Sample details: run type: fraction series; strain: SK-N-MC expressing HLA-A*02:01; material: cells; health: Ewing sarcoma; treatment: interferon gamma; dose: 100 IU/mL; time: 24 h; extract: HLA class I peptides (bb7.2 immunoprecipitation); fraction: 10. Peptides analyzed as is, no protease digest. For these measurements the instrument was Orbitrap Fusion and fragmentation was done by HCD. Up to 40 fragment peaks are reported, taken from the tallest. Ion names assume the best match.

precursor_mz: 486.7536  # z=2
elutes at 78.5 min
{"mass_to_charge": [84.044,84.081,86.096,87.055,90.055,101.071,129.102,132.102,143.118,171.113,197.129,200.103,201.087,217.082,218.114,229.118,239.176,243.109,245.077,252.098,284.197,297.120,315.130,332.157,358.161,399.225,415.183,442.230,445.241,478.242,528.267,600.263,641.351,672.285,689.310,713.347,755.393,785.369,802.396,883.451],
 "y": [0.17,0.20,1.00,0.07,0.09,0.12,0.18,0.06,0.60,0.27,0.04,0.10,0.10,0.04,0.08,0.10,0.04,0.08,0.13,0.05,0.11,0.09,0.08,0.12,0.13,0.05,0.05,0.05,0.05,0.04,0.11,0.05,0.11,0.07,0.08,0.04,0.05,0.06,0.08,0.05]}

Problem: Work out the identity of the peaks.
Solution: Imm-E-H2O 84.04, Imm-L/I 86.10, Imm-N 87.06, y1 90.06, Imm-Q 101.07, a2 143.12, b2 171.11, y2-H2O 200.10, y2-NH3 201.09, internal-DE-CO 217.08, y2 218.11, internal-ID 229.12, internal-NQ 243.11, internal-DE 245.08, b3 284.20, y3-NH3 315.13, y3 332.16, internal-IDE 358.16, b4 399.23, y4 445.24, precursor-NH3 2+ 478.24, b5 528.27, b6 641.35, y6-NH3 672.29, y6 689.31, b7 755.39, y7-NH3 785.37, y7 802.40, b8 883.45

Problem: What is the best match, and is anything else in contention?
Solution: GLIDELNQA
Assignment confidence: 99%

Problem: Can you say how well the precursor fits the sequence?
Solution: theoretical_mz=486.7535; error=+0.3 ppm.

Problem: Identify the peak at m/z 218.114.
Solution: m/z 218.114 corresponds to y2, i.e. the last 2 residues (QA), charge 1+.